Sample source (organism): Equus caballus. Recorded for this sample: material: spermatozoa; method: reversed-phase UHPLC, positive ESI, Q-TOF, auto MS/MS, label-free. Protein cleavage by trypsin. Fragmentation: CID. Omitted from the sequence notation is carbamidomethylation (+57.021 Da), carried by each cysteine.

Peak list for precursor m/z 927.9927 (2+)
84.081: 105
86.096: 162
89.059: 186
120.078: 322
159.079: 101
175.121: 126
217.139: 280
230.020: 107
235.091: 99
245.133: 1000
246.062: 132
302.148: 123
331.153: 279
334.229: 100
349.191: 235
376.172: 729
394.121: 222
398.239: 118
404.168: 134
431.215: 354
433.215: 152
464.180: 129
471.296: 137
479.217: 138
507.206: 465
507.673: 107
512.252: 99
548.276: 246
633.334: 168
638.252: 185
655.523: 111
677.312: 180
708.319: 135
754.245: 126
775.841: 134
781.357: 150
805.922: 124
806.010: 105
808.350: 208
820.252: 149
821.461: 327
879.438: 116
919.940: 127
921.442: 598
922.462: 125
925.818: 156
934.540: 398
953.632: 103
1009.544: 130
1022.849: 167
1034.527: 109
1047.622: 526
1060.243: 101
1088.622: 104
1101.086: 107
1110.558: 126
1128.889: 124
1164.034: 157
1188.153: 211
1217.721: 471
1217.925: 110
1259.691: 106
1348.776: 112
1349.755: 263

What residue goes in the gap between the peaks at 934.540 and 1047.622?
The match is leucine or isoleucine (L/I): gap 113.082, residue mass 113.084.

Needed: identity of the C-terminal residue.
Lysine, written K.

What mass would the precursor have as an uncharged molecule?
In daltons, 1853.971, from (m/z − 1.00728) × 2.

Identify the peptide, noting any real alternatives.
{"MLMMMGLLLPLVYAMK": "99%"}

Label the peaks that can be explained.
349.191  y3
512.252  y4
821.461  y7
934.540  y8
1047.622  y9
1217.721  y11
1348.776  y12
805.922  y14²⁺
245.133  b2
376.172  b3
507.206  b4
638.252  b5
808.350  b7
921.442  b8
1034.527  b9
217.139  a2
479.217  a4
84.081  Imm-K-NH3
86.096  Imm-L/I

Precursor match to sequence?
Compared with the calculated m/z (927.9930), the error amounts to -0.3 ppm.